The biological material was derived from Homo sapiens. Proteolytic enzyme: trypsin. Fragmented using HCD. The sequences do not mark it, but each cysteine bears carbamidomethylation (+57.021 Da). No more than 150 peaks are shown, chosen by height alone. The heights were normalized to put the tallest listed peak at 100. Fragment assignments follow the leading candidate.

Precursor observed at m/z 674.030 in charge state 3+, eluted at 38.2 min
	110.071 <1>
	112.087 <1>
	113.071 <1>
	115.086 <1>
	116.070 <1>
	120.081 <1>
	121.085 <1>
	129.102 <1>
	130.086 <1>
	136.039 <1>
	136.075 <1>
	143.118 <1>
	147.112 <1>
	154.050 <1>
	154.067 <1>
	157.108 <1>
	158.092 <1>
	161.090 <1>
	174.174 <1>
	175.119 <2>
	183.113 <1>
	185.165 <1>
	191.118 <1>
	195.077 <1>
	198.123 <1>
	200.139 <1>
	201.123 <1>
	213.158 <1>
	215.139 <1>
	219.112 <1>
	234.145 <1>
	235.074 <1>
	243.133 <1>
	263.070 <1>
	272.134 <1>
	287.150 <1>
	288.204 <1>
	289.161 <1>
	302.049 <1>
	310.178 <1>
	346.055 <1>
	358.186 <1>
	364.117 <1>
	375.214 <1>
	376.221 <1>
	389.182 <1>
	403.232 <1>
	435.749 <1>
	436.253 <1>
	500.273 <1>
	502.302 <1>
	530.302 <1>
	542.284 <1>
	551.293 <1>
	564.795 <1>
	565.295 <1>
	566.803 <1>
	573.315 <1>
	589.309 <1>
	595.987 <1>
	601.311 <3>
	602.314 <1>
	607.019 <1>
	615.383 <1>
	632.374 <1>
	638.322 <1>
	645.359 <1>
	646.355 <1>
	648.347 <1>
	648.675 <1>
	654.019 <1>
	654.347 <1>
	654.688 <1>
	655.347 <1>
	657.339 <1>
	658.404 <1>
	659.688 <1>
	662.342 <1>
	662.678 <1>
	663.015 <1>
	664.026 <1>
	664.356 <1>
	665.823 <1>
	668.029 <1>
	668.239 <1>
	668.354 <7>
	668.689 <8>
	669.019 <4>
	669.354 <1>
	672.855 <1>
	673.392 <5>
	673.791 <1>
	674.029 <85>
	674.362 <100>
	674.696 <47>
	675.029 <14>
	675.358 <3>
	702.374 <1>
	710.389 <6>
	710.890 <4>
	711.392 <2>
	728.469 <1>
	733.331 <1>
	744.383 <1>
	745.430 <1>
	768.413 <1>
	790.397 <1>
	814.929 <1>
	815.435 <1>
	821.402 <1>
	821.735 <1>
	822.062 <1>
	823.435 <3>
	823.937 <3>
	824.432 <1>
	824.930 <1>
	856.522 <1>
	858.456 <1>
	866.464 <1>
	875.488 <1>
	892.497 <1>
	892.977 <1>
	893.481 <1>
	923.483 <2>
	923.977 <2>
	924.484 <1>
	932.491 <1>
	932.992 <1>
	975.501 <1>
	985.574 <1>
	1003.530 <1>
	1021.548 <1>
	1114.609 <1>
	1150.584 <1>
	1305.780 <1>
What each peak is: 674.36 precursor^3 isotope; 674.03 precursor^3; 674.70 precursor^3 2nd isotope; 675.03 precursor^3 3rd isotope; 668.69 precursor-NH3^3 isotope; 668.35 precursor-NH3^3; 710.39 y11^2; 669.02 precursor-NH3^3 2nd isotope; 710.89 y11^2 isotope; 823.44 y13^2; 823.94 y13^2 isotope; 601.31 b5; 175.12 y1; 923.98 b15^2 isotope; 711.39 y11^2 2nd isotope; 923.48 b15^2; 892.50 y7; 669.35 precursor-NH3^3 3rd isotope; 375.21 b3; 564.80 b9^2; 565.30 b9^2 isotope; 120.08 imm F; 668.03 precursor-H2O^3; 824.43 y13^2 2nd isotope; 602.31 b5 isotope; 191.12 a2; 924.48 b15^2 2nd isotope; 435.75 b7^2; 530.30 y4; 815.44 y13-NH3^2 isotope; 1150.58 y9; 745.43 y6; 814.93 y13-NH3^2; 573.32 a5; 1021.55 y8; 892.98 y14-NH3^2; 866.46 b14^2; 658.40 y5; 824.93 y13^2 3rd isotope; 112.09 imm R-NH3; 289.16 y2; 358.19 b3-NH3; 157.11 y1-H2O; 638.32 b10^2; 1003.53 y8-H2O; 219.11 b2; 243.13 int(EL); 376.22 b3 isotope; 436.25 b7^2 isotope; 500.27 b8^2; 272.13 y2-NH3; 215.14 int(EL-CO); 158.09 y1-NH3; 121.09 imm F isotope
Best hit: AFRPELREEFSKLQNR
Probability: 0.99
Molecular formula: C89H142N28O26 | Calculated monoisotopic mass: 2019.0650 Da | Precursor neutral mass: 2019.068 Da